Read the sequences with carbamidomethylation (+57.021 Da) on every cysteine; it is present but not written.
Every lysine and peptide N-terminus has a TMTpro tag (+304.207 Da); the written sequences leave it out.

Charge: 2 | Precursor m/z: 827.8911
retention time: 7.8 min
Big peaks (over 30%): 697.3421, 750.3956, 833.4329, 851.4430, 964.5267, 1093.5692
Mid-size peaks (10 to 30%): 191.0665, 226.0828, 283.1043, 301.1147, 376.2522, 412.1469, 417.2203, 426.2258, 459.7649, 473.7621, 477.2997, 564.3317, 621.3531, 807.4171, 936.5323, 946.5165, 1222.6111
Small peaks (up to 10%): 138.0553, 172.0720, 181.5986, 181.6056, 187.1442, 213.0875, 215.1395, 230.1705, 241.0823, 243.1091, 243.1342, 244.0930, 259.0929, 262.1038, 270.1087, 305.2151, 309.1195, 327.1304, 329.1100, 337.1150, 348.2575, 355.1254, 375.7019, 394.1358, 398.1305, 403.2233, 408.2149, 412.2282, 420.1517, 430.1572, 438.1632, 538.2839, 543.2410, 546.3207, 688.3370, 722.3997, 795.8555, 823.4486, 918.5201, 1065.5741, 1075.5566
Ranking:
  ATSGETLEENGAGD 99%
PTMs: only the fixed ones | Chemical formula: C60[13C]7H108N16[15N]2O30 | Calculated mass: 1653.7654 Da | Precursor error: +1.3 ppm | Bond coverage: 11 of 13 | Protein: Proliferation-associated protein 2G4 (Pa2g4, P50580) | Observed mass: 1653.768 Da | Residues whose order the peaks leave open: N10-G11, G13-D14
Peak assignments: y2 = 191.07, y3 = 262.10, b1 = 376.25, b2 = 477.30, b3 = 564.33, b4 = 621.35, b5 = 750.40, b6 = 851.44, b7 = 964.53, b8 = 1093.57, b9 = 1222.61, y3-H2O = 244.09, y4-H2O = 301.11, b3-H2O = 546.32, b6-H2O = 833.43, b7-H2O = 946.52, b8-H2O = 1075.56, a1 = 348.26, a5 = 722.40, a6 = 823.45, a7 = 936.53, a8 = 1065.57, int(NG) = 172.07, int(TL-CO) = 187.14, int(TL) = 215.14, int(EE-H2O) = 241.08, int(NGA) = 243.11, int(LE) = 243.13, int(EE) = 259.09, int(EENG) = 430.16, whole tag = 305.22

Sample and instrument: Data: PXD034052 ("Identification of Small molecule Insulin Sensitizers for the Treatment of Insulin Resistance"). Sample origin: Mus musculus. Reduction, alkylation, SP3 cleanup, trypsin/Lys-C digestion, TMTpro-16plex labelling, pooling, basic pH reverse-phase fractionation (24 fractions, 12 analysed), stage-tip desalting, LC-MS/MS on Orbitrap Eclipse. Experimental condition: multiplex: pooled TMTpro-16plex channels of mixed experimental conditions. The protein sample was treated with trypsin for digestion. For these measurements the instrument was Orbitrap Eclipse and fragmentation was done by HCD.